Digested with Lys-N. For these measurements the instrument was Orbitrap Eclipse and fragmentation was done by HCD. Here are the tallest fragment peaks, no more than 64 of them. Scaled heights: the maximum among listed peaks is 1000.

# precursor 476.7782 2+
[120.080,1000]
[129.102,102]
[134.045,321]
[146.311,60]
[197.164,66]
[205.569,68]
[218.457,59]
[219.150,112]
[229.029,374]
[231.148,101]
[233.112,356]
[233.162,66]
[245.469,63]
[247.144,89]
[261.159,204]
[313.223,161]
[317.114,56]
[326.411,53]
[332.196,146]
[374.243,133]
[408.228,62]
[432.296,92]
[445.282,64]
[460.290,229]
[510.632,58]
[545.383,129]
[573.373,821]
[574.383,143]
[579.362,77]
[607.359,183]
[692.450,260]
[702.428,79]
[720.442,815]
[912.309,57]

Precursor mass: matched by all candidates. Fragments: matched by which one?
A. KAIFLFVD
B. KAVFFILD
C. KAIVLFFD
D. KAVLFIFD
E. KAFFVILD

Candidate A.

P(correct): 99%
Peaks accounted for: 120.080 [imm. F] | 573.373 [b5] | 720.442 [b6] | 233.112 [y2] | 134.045 [y1] | 692.450 [a6] | 460.290 [b4] | 261.159 [IF internal] | 313.223 [b3] | 332.196 [AIF internal] | 374.243 [IFL internal] | 545.383 [a5] | 219.150 [FV-28 internal] | 432.296 [a4] | 247.144 [FV internal] | 702.428 [b6-18] | 233.162 [IF-28 internal] | 445.282 [AIFL internal] | 408.228 [FLF internal]